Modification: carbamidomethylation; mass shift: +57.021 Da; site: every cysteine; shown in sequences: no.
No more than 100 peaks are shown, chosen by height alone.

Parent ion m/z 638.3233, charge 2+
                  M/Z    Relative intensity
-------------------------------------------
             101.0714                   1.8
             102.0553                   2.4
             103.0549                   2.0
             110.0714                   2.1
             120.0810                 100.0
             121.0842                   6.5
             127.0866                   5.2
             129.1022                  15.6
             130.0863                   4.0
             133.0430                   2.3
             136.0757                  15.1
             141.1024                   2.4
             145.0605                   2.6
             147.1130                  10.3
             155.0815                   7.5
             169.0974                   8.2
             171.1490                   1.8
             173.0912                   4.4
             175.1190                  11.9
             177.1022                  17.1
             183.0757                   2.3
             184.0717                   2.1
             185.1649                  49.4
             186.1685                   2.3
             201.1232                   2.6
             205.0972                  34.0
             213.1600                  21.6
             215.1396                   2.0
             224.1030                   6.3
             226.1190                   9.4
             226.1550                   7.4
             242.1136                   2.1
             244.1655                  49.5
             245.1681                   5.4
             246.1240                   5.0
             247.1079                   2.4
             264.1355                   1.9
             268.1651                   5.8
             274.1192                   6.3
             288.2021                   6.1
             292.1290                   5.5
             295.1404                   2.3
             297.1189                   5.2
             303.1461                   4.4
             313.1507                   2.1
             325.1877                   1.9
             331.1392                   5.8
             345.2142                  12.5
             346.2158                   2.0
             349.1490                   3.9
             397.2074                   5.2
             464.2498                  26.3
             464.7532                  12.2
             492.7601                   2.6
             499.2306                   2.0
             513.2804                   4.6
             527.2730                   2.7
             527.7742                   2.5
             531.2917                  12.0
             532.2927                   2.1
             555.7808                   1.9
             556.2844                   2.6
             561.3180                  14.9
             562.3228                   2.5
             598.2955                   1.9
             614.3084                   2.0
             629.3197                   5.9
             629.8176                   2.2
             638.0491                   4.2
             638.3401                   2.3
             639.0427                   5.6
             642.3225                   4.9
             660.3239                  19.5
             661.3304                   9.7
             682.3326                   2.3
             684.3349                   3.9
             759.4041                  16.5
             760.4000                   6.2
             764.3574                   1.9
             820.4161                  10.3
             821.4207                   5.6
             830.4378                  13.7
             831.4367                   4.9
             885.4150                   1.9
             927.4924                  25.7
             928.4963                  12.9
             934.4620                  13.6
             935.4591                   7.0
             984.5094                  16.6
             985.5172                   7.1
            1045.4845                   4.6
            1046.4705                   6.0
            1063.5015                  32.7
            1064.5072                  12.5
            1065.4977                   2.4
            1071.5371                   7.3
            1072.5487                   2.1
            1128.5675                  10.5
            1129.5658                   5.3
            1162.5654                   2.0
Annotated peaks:
ion	m/z
y1	147.1130
y2	244.1655
y3	345.2142
y4	531.2917
y6	759.4041
y7	830.4378
y8	927.4924
y8++	464.2498
y9	984.5094
y9++	492.7601
y10	1071.5371
y11	1128.5675
b2	205.0972
b3	292.1290
b4	349.1490
y1-H2O	129.1022
y1-NH3	130.0863
y2-H2O	226.1550
y4-H2O	513.2804
y5-H2O	642.3225
y10-H2O++	527.2730
y11-H2O++	555.7808
b3-H2O	274.1192
b4-H2O	331.1392
b6-H2O	499.2306
b7-H2O	598.2955
a2	177.1022
a3	264.1355
prec-H2O++	629.3197
int(GP-CO)	127.0866
int(PA-CO)	141.1024
int(GS)	145.0605
int(GP)	155.0815
int(PA)	169.0974
int(SGP-H2O)	224.1030
int(GPA)	226.1190
int(SGP)	242.1136
int(PAV)	268.1651
int(SGPA)	313.1507
int(GPAV)	325.1877
int(PAVE)	397.2074
int(PAVEWT)	684.3349
imm. E	102.0553
imm. F	120.0810
imm. F isotope	121.0842
y2 isotope	245.1681
y3 isotope	346.2158
y8++ isotope	464.7532
y10-H2O++ isotope	527.7742
y4 isotope	532.2927
y11-H2O++ isotope	556.2844
prec-H2O++ isotope	629.8176
y7 isotope	831.4367
y8 isotope	928.4963
y9 isotope	985.5172
y10 isotope	1072.5487
y11 isotope	1129.5658
Likeliest peptide: FGSGPAVEWTPK, 99%
Modified residues: none
Chemical formula: C60H86N14O17
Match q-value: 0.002
Termini: one end was not made by the enzyme
Order taken from the database: V7-E8

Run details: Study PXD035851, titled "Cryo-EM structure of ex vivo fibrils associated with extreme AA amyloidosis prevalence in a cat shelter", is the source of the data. The sample originates from Felis catus. Kidney amyloid fibrils extracted by collagenase digestion, Tris-EDTA homogenisation and water extraction; urea/DTT solubilised, alkylated, trypsin digested, C18 cleanup; nanoLC C18 70 min gradient, Q Exactive positive mode, top-10 HCD DDA. The sample: strain: domestic short hair; material: kidney; health: AA amyloidosis with renal failure; setting: animal shelter. The peptides result from digestion with trypsin. Peptides were fragmented with HCD and the spectra were recorded on Q Exactive.